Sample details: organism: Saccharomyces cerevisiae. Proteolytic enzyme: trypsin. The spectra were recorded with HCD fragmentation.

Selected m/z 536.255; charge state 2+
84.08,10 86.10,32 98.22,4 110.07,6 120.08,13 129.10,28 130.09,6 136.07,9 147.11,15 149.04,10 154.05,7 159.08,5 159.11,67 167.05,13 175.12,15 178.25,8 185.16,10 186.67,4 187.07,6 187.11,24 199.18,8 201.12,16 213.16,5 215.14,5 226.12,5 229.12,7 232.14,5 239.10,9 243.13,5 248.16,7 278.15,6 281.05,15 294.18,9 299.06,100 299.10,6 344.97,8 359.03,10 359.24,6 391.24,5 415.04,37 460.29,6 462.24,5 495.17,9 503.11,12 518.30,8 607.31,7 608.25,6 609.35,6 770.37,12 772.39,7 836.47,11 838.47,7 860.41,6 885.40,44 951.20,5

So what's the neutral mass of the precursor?
1070.495 Da, found by subtracting 1.00728 from the m/z and multiplying the difference by 2.

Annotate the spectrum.
147.11 y(1), 278.15 y(2), 391.24 y(3), 607.31 y(5), 770.37 y(6), 885.40 y(7), 187.11 b(2), 129.10 y(1)-H2O, 130.09 y(1)-NH3, 159.11 a(2), 495.17 internal DYTD, 84.08 imm(K-NH3), 86.10 imm(L/I), 136.07 imm(Y)

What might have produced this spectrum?
SVDYTDIMK (confidence 99%)

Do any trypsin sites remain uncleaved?
It has none.

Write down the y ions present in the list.
y1, y2, y3, y5, y6 and y7.

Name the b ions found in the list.
b2.

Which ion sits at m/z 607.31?
The ion observed at m/z 607.31 is y(5). It represents the last 5 residues (TDIMK), charge 1+.